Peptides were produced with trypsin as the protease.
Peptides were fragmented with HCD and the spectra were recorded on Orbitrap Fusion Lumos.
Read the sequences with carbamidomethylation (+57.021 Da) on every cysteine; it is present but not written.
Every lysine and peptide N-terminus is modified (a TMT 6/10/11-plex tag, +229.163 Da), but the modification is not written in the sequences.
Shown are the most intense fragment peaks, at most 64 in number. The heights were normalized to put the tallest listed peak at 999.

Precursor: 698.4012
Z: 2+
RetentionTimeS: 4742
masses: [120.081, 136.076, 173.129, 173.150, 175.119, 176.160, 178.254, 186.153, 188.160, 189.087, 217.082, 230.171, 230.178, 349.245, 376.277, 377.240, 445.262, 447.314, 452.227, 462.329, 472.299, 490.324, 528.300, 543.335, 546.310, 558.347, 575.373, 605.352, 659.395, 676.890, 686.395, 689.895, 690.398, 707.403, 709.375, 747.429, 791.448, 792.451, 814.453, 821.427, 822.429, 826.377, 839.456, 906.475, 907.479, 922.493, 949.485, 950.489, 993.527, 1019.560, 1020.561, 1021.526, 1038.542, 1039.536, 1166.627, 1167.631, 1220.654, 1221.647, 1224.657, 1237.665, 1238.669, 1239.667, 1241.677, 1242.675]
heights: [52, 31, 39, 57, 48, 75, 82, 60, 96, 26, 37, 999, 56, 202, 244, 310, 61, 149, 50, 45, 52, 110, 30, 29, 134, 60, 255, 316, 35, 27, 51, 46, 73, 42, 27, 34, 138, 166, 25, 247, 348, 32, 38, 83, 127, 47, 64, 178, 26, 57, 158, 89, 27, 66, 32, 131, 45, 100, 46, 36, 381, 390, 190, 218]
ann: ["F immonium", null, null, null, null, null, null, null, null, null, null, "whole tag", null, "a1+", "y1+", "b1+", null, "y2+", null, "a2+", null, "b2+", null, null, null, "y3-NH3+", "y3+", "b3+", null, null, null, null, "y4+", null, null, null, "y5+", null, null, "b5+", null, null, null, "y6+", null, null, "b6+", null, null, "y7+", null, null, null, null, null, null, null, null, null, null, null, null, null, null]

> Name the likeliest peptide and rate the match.
FLDTDQAK
Est. probability: 99%

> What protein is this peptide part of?
Molybdenum ABC transporter, periplasmic molybdate-binding protein (Dhaf_2226, B8FSP8), residues 246 to 253.